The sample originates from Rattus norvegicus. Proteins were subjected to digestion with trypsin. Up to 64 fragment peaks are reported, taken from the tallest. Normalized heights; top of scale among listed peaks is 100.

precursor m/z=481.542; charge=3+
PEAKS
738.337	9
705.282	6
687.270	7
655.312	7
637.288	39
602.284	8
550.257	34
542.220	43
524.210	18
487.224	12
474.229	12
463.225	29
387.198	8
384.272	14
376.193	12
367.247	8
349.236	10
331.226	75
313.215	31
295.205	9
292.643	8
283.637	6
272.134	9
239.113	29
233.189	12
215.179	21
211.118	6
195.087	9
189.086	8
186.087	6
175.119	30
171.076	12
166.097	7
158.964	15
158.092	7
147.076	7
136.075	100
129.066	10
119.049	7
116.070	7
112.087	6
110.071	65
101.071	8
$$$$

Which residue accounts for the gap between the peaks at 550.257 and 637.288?
The gap equals 87.031 and corresponds to serine (S), which has a residue mass of 87.032.

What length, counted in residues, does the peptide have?
13 amino acid residues.

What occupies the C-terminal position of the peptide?
R = arginine.

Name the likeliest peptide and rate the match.
HTSTDYTSSSSNR - 99%

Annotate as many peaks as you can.
175.119 is y1; 376.193 is y3; 463.225 is y4; 550.257 is y5; 637.288 is y6; 738.337 is y7; 239.113 is b2; 542.220 is b5; 705.282 is b6; 158.092 is y1-NH3; 272.134 is y2-NH3; 524.210 is b5-H2O; 687.270 is b6-H2O; 211.118 is a2; 171.076 is int TS-H2O; 189.086 is int TS; 110.071 is H immonium; 112.087 is R-NH3 immonium; 136.075 is Y immonium

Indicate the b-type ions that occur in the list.
b2, b5 and b6.

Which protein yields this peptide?
Complement component C7 (C7, A0ABK0M8W6), residues 189 to 201.